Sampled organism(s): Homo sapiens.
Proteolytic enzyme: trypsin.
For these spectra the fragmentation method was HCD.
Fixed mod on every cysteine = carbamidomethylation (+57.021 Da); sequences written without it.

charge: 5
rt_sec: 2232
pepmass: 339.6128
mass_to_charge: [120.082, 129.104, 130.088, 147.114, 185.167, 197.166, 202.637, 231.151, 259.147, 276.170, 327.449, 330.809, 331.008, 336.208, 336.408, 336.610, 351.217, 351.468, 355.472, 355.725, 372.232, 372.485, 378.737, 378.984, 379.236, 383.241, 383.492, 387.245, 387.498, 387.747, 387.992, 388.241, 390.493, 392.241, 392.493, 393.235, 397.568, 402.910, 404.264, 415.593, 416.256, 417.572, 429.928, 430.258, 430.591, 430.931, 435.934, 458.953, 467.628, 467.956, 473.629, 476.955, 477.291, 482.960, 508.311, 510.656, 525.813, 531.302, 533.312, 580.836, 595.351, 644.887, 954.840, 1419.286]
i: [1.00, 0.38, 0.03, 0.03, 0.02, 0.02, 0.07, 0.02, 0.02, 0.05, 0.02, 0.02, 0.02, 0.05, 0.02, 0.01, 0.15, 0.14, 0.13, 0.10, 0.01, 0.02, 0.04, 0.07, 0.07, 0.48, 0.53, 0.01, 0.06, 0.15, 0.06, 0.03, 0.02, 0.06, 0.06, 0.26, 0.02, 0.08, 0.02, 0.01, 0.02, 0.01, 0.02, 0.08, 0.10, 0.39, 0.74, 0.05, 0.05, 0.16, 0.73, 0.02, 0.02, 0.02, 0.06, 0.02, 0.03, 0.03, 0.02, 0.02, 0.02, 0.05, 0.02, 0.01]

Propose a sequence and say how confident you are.
1) FKIVRTFRIETRK (prob. 0.99)

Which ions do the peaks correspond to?
120.08: imm(F) | 129.10: y1-H2O | 130.09: y1-NH3 | 147.11: y1 | 202.64: y3++ | 259.15: b2-NH3 | 276.17: b2 | 336.21: precursor-NH3^5 | 336.41: precursor-NH3^5 M+1 | 336.61: precursor-NH3^5 M+2 | 372.23: b3-NH3 | 387.25: y3-NH3 | 393.24: y6-NH3++ | 402.91: y9+++ | 404.26: y3 | 430.93: b10+++ | 435.93: y10+++ | 473.63: y11+++ | 525.81: y8++ | 533.31: y4 | 595.35: y9-NH3++ | 644.89: y10-NH3++

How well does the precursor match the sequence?
Calculated m/z 339.6103 implies an error of +7.3 ppm.